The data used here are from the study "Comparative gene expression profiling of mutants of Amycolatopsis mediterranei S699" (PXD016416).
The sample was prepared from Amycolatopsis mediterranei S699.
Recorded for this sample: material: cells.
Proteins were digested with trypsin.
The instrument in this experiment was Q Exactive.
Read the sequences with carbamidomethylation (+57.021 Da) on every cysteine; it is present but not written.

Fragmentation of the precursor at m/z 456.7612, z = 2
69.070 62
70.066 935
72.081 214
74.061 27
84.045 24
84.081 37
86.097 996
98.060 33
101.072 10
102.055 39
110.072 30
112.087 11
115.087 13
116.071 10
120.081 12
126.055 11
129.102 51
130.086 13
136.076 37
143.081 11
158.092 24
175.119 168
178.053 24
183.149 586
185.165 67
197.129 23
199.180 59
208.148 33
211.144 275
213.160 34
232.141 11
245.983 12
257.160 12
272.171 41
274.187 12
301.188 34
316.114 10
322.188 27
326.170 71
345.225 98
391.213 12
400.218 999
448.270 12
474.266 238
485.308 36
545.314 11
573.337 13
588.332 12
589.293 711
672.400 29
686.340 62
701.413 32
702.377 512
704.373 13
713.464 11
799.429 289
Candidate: IPLDEAVR
Est. probability: 0.99
Close rivals: none
Mods: none | Monoisotopic mass: 911.5076 Da | Error: +0.2 ppm | Intensity explained: 87% | Protein: Uroporphyrinogen decarboxylase (hemE, A0A9R0NV03) | Residues whose order the peaks leave open: none
Labelled peaks: 175.119 -> y1, 274.187 -> y2, 345.225 -> y3, 474.266 -> y4, 589.293 -> y5, 702.377 -> y6, 799.429 -> y7, 400.218 -> y7++, 211.144 -> b2, 158.092 -> y1-NH3, 257.160 -> y2-NH3, 391.213 -> y7-H2O++, 183.149 -> a2, 316.114 -> internal DEA, 326.170 -> internal PLD, 70.066 -> imm P, 72.081 -> imm V, 84.045 -> imm E-H2O, 86.097 -> imm L/I, 102.055 -> imm E, 112.087 -> imm R-NH3